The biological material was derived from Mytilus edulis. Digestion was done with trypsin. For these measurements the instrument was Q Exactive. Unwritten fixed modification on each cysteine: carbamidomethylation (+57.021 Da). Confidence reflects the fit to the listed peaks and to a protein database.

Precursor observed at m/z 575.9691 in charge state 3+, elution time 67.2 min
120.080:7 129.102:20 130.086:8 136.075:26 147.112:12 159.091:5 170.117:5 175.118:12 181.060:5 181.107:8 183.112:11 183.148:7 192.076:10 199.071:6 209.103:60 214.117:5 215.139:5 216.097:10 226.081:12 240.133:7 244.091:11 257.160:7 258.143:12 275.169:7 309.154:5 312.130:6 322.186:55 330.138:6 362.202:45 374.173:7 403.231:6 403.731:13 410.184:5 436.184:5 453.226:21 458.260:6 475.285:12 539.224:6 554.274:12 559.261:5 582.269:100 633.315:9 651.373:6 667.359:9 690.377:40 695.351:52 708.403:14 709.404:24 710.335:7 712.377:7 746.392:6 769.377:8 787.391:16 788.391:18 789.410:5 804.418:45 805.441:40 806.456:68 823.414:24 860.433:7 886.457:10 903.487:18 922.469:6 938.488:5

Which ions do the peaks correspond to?
129.102  y1-H2O
130.086  y1-NH3
147.112  y1
181.107  a2
209.103  b2
214.117  int. VN
215.139  int. TI
216.097  int. SQ
257.160  y2-H2O
258.143  y2-NH3
275.169  y2
322.186  b3
330.138  int. NGGT
362.202  y3
374.173  int. IME
453.226  b4
458.260  y4-NH3
475.285  y4
554.274  a5
582.269  b5
667.359  a6
690.377  y7
695.351  b6
787.391  y8-NH3
804.418  y8
823.414  b7
886.457  y9-NH3
903.487  y9

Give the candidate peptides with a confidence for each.
AHIMEIQVNGGTISQK (0.99)

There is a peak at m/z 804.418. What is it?
mz=804.418; ion=y8; description=the last 8 residues (NGGTISQK), charge 1+

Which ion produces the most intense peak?
That's b5 at m/z 582.269, in other words the first 5 residues (AHIME), charge 1+.

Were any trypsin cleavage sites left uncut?
None.